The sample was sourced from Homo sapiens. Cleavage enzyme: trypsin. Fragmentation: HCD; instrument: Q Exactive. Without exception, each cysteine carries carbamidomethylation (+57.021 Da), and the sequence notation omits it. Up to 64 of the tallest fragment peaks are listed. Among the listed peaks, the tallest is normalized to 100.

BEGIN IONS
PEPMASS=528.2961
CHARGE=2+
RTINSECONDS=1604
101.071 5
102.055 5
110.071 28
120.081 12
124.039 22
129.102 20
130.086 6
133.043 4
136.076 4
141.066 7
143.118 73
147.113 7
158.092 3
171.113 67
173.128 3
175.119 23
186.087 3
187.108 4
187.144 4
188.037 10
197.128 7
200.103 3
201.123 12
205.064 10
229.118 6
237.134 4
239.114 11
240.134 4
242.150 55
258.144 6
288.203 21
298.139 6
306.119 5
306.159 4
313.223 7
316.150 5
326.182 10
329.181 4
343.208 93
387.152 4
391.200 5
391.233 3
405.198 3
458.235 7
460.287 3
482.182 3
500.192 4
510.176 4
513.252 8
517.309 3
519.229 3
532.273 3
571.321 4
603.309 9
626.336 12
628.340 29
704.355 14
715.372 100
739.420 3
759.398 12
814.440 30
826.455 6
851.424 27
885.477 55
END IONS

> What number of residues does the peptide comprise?
11 residues.

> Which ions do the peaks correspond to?
143.118 -> a(2), 158.092 -> y(1)-NH3, 171.113 -> b(2), 175.119 -> y(1), 187.108 -> int. VS, 240.134 -> int. AVS-H2O, 242.150 -> b(3), 258.144 -> int. AVS, 306.159 -> y(6)-NH3^2, 326.182 -> y(3)-NH3, 343.208 -> y(3), 458.235 -> y(4), 571.321 -> y(5), 628.340 -> y(6), 715.372 -> y(7), 814.440 -> y(8), 885.477 -> y(9)

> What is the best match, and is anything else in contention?
AVAVSGLDPAR
Confidence in the match: 99%
Looks chimeric with: DLSLLSHGGR, charge 2, m/z 527.79; its peaks: 229.118 -> b(2), 316.150 -> b(3), 513.252 -> y(5), 626.336 -> y(6), 739.420 -> y(7), 826.455 -> y(8)